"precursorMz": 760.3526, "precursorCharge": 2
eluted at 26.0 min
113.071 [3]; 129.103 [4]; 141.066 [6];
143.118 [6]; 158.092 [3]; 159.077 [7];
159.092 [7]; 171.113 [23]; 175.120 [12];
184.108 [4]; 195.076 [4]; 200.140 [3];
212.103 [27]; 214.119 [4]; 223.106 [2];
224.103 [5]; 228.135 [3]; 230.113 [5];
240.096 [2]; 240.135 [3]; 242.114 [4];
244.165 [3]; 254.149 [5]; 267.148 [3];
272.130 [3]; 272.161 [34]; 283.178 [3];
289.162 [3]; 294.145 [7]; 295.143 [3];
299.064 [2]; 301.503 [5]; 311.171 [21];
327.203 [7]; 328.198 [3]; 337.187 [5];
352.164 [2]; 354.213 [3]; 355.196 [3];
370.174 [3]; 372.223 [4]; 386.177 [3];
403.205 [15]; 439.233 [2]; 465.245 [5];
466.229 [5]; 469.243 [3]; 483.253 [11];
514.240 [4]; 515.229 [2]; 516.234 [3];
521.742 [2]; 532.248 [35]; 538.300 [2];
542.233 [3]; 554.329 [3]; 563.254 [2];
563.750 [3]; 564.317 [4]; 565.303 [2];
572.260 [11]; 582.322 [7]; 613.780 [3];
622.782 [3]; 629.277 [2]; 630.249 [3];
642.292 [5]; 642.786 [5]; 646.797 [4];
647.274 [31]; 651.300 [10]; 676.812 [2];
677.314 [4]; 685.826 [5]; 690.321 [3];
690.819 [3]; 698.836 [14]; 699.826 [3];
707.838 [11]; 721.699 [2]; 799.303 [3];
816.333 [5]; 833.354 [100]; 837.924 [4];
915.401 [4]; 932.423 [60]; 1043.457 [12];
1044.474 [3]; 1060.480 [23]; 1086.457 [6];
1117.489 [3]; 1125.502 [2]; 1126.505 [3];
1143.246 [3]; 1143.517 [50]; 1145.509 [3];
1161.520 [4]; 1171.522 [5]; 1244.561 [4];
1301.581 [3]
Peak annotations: 175.120 [y(1)], 289.162 [y(2)], 403.205 [y(3)], 532.248 [y(4)], 647.274 [y(5)], 833.354 [y(6)], 932.423 [y(7)], 1060.480 [y(8)], 1161.520 [y(9)], 171.113 [b(1)], 228.135 [b(2)], 1117.489 [b(9)], 158.092 [y(1)-NH3], 386.177 [y(3)-NH3], 514.240 [y(4)-H2O], 630.249 [y(5)-NH3], 816.333 [y(6)-NH3], 915.401 [y(7)-NH3], 1043.457 [y(8)-NH3], 521.742 [y(8)-H2O^2], 1143.517 [y(9)-H2O], 572.260 [y(9)-H2O^2], 143.118 [a(1)], 200.140 [a(2)], 212.103 [int(TQ-H2O)], 230.113 [int(TQ)], 159.092 [imm. W]
Peptide matches: {"(+57.02)-LGMTQVWDENNR": "high"}
Chemical formula: C63H98N20O22S; Precursor mass error: +1.4 ppm; Backbone bonds with an ion: 11 of 11; Neutral mass: 1518.691 Da; Order taken from the database: none

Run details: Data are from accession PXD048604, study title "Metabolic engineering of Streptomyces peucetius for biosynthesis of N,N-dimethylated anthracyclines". Sample species: Streptomyces peucetius subsp. caesius. Cleavage enzyme: trypsin. Spectra were acquired by HCD fragmentation; the instrument was Q Exactive HF.